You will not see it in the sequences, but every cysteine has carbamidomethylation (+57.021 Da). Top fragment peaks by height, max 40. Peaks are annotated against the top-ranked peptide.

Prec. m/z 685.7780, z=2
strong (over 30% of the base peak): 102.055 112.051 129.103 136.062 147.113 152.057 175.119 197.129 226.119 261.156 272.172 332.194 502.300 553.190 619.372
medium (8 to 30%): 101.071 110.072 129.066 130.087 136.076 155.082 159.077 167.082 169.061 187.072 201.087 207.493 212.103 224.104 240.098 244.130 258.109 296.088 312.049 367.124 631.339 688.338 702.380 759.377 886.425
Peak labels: 129.103: y1-H2O+; 332.194: y3+; 261.156: y2+; 102.055: a1+; 502.300: y5+; 147.113: y1+; 187.072: b2+; 240.098: b3-H2O+; 631.339: y6+; 130.087: y1-NH3+; 258.109: b3+; 169.061: b2-H2O+; 702.380: y7+; 244.130: y2-NH3+; 886.425: y9-H3PO4+; 159.077: a2+
Proposed peptide: EGAES[+79.9663]DAEGLANK (prob. 0.99)
Modified residues: phosphorylation on S5 | Formula: C51H84N15O27P | Precursor error: +1.2 ppm | Explained intensity: 41% | Bonds covered: 8 of 12 | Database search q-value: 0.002 | Species: Neurospora crassa | Observed mass: 1369.541 Da | Peptide ends: one end was not made by the enzyme

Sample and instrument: The sample originates from Neurospora crassa. Recorded for this sample: strain: FGSC 2489; genotype: wild type; medium: Vogel's salts, pre-grown on 2% sucrose; treatment: D-xylose; dose: 2 mM; time: 2 minute; extract: IMAC phosphopeptide enrichment. Protease: trypsin. Instrument of acquisition: Q Exactive.